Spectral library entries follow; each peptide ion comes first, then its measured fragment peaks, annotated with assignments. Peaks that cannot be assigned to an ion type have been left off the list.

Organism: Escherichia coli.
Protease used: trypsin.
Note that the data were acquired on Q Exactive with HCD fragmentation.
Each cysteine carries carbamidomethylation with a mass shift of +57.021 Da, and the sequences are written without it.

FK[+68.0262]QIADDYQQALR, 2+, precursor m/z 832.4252
	(101.071,9.3) immonium Q
	(120.081,95.9) immonium F
	(175.119,21.7) y1
	(214.155,18.2) internal-QI-CO
	(242.150,8.2) internal-QI
	(288.203,11.5) y2
	(325.188,21.7) internal-K[+68.0262]Q
	(327.170,12.6) b2-NH3
	(344.197,100.0) b2
	(359.241,10.6) y3
	(472.256,50.4) b3
	(487.299,11.4) y4
	(585.338,6.4) b4
	(615.357,8.9) y5
	(778.421,37.2) y6
	(893.446,30.1) y7
	(1008.473,37.1) y8
	(1079.511,87.7) y9
	(1192.599,50.7) y10
	(1303.634,28.6) y11-NH3
	(1320.657,52.0) y11
Assignment confidence: 0.90

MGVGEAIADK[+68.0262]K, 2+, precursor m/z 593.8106
	(104.053,43.6) immonium M
	(129.103,56.2) y1-H2O
	(130.087,27.1) y1-NH3
	(147.113,25.1) y1
	(189.069,86.6) b2
	(258.108,18.8) internal-GEA
	(288.137,13.9) b3
	(343.235,100.0) y2
	(383.193,76.1) internal-ADK[+68.0262]
	(458.259,30.1) y3
	(496.276,27.0) internal-IADK[+68.0262]
	(529.299,56.3) y4
	(642.381,40.7) y5
	(713.425,38.9) y6
	(899.486,72.2) y8
	(1055.571,21.9) y10
Assignment confidence: 0.90